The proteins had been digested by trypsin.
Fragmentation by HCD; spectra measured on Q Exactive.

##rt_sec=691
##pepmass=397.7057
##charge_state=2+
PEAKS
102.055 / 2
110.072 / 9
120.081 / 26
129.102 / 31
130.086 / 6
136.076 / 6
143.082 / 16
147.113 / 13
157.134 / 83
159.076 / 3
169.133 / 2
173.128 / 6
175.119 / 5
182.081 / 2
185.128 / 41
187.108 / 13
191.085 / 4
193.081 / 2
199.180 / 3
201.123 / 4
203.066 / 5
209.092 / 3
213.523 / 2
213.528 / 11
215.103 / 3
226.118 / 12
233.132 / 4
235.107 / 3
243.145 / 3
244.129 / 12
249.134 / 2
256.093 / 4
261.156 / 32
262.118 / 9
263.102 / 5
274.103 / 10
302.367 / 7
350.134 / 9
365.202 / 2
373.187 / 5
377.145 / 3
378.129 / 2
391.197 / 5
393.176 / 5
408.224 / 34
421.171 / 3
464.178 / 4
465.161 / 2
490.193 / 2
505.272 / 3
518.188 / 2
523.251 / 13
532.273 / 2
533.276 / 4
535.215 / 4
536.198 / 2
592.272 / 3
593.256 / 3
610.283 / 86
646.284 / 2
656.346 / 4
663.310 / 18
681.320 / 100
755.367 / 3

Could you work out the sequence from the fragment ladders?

The precursor sits at m/z 397.7057 with charge 2+, so the neutral mass is 793.397 Da.

Series: y; read from: C-terminus; start: water plus a proton (19.018):
y1 147.113: +128.095 = K
y2 261.156: +114.043 = N
y3 408.224: +147.068 = F
y4 523.251: +115.027 = D
y5 610.283: +87.032 = S
y6 681.320: +71.037 = A
MH+ - last y ion: 113.08 = L/I

The matching peptide is IASDFNK; 793.397 Da is its calculated mass. Telling L from I takes more than these masses.

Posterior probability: 99%
Peak assignments: F immonium at 120.081, y1-H2O at 129.102, y1-NH3 at 130.086, y1 at 147.113, a2 at 157.134, int. AS at 159.076, b2 at 185.128, int. SD at 203.066, int. DF-CO at 235.107, y2-H2O at 243.145, y2-NH3 at 244.129, int. ASD-H2O at 256.093, y2 at 261.156, int. FN at 262.118, int. DF at 263.102, int. ASD at 274.103, int. SDF at 350.134, int. DFN at 377.145, y3-NH3 at 391.197, y3 at 408.224, int. ASDF at 421.171, int. SDFN at 464.178, y4 at 523.251, y5-H2O at 592.272, y5-NH3 at 593.256, y5 at 610.283, y6-H2O at 663.310, y6 at 681.320